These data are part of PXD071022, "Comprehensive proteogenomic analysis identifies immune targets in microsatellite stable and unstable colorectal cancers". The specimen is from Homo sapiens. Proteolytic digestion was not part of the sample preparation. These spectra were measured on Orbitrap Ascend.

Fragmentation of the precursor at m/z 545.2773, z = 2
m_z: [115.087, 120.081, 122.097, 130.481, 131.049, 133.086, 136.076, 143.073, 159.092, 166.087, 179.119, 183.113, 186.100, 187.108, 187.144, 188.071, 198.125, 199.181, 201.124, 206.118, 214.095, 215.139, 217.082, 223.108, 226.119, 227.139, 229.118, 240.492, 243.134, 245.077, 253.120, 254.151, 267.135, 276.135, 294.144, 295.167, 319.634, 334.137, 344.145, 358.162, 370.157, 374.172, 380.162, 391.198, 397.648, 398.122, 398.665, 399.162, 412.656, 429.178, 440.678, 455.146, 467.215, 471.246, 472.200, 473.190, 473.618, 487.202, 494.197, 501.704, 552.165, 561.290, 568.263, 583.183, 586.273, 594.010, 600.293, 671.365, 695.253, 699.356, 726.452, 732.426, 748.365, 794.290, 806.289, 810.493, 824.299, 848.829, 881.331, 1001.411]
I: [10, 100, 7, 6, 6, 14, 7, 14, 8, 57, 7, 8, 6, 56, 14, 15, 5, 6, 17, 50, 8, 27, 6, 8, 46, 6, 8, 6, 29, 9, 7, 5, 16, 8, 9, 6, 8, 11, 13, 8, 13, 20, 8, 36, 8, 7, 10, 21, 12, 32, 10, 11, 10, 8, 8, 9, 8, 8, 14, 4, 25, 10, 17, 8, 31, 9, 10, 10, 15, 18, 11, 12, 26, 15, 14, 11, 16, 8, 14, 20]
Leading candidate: IEVEDLPQF
Confidence: 99%
Alternatives: none
PTMs: none; Monoisotopic mass: 1088.5390 Da; Error: +1.0 ppm; Explained intensity: 33%; Cleavages seen: 6 of 8; Taxon: Homo sapiens; Order not fixed by the main ion series: I1-E2, V3-E4
Matched peaks: {"120.081": "imm F", "166.087": "y1", "215.139": "a2", "243.134": "b2", "276.135": "y2-18", "294.144": "y2", "344.145": "int(VED)", "358.162": "int(EVE)", "374.172": "y3-17", "391.198": "y3", "471.246": "b4", "473.190": "int(EVED)", "568.263": "b5-18", "586.273": "b5", "671.365": "a6", "699.356": "b6"}